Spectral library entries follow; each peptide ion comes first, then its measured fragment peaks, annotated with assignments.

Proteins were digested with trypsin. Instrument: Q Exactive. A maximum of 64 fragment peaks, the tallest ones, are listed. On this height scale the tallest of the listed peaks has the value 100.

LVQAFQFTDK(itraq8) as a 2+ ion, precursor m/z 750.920
101.071 (99) (imm. Q)
129.102 (7)
143.101 (13)
145.109 (29)
154.097 (7)
155.081 (14)
165.103 (7)
172.108 (30) (int. QA-CO)
182.092 (12)
185.165 (98) (a2)
188.110 (7)
191.117 (9)
200.103 (44) (int. QA)
201.182 (35)
213.159 (44) (b2)
219.193 (29)
223.200 (7)
228.134 (31) (int. VQ)
276.134 (31) (int. FQ)
299.171 (13) (int. VQA)
309.157 (8)
327.164 (12)
332.196 (8)
341.217 (70) (b3)
347.171 (37) (int. QAF)
412.256 (11) (b4)
451.315 (100) (y1)
458.206 (10)
475.230 (8) (int. QAFQ)
566.342 (32) (y2)
667.388 (68) (y3)
814.461 (54) (y4)
815.452 (24)
925.488 (38) (y5-NH3)
942.512 (8) (y5)
1089.576 (31) (y6)
1160.633 (8) (y7)
Confidence: 0.99